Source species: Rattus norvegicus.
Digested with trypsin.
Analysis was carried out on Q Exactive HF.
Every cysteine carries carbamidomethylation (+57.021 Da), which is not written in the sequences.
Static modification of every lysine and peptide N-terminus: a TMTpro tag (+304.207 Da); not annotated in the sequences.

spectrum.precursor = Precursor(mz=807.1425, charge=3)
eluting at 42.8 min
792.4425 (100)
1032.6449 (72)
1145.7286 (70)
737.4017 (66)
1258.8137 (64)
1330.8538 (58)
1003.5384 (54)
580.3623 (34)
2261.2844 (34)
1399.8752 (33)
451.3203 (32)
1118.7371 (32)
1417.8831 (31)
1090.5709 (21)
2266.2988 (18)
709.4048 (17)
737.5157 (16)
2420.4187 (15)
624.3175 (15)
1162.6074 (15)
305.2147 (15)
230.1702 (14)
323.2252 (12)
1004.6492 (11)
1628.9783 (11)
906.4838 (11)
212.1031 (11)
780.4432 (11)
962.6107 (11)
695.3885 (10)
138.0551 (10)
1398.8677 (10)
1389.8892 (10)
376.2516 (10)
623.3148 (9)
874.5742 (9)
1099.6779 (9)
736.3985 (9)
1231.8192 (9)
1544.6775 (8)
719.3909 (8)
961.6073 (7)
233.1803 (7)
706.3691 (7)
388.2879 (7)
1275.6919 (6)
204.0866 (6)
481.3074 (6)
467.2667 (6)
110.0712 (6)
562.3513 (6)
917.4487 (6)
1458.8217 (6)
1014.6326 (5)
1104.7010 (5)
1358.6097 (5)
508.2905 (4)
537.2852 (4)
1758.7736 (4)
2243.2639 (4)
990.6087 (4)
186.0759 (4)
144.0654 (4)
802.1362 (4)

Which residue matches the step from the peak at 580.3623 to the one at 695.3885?
With a residue mass of 115.0269, aspartate (D) matches the gap of 115.0262.

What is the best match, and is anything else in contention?
KHSAILASPNPDEK
How sure: 99%
Other possibilities: -

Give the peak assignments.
[(110.0712, "Imm-H"), (212.1031, "PN internal"), (305.2147, "tag ion"), (451.3203, "y1"), (481.3074, "b3^2"), (562.3513, "y2-18"), (580.3623, "y2"), (695.3885, "y3"), (737.5157, "b1"), (792.4425, "y4"), (874.5742, "b2"), (906.4838, "y5"), (961.6073, "b3"), (1003.5384, "y6"), (1004.6492, "a4"), (1014.6326, "b4-18"), (1032.6449, "b4"), (1090.5709, "y7"), (1145.7286, "b5"), (1258.8137, "b6"), (1398.8677, "b8-18"), (1458.8217, "y11")]

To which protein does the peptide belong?
Syntaxin-1A (Stx1a, P32851), residues 57 to 70.

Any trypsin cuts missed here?
1 (after K1).